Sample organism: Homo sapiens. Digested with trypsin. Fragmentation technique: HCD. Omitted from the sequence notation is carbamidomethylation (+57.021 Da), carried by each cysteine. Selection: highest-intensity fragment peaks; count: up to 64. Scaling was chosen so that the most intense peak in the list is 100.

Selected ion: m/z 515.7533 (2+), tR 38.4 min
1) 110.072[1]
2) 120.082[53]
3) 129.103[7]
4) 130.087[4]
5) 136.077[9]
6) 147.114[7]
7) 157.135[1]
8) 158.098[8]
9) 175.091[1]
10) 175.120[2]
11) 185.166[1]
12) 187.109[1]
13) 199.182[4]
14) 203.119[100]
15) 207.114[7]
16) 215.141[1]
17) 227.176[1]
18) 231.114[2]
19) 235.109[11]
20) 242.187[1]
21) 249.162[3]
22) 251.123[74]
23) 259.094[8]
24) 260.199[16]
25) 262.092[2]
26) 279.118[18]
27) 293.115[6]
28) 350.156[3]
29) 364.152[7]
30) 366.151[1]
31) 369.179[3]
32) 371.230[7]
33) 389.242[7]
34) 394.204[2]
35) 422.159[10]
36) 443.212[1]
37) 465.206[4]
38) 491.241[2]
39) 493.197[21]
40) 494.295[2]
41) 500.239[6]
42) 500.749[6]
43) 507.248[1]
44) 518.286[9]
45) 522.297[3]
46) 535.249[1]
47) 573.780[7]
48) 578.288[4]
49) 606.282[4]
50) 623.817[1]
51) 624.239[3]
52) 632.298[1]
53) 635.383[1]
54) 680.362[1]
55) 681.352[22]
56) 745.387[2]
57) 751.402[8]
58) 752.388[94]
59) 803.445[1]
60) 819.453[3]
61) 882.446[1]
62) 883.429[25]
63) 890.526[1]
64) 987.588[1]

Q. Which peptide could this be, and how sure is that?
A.
* FMAYEQ(deam)IK: 99%

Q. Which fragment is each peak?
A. y6 752.388; a2 251.123; imm(F) 120.082; y7 883.429; y5 681.352; int. AYEQ(deam) 493.197; b2 279.118; y2 260.199; int. AY 235.109; int. YEQ(deam) 422.159; imm(Y) 136.077; y4 518.286; int. EQ(deam) 259.094; y3-18 371.230; int. AYE 364.152; y3 389.242; y1-18 129.103; y1 147.114; int. AY-28 207.114; int. YE 293.115; y1-17 130.087; b3 350.156; y2-18 242.187; int. MAY 366.151

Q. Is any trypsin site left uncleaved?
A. None present.

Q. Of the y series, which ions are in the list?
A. y1, y2, y3, y4, y5, y6 and y7.

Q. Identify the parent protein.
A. Mitochondrial adenyl nucleotide antiporter SLC25A25 (SLC25A25, Q6KCM7), residues 261 to 268; number of other genes with the same peptide: 1.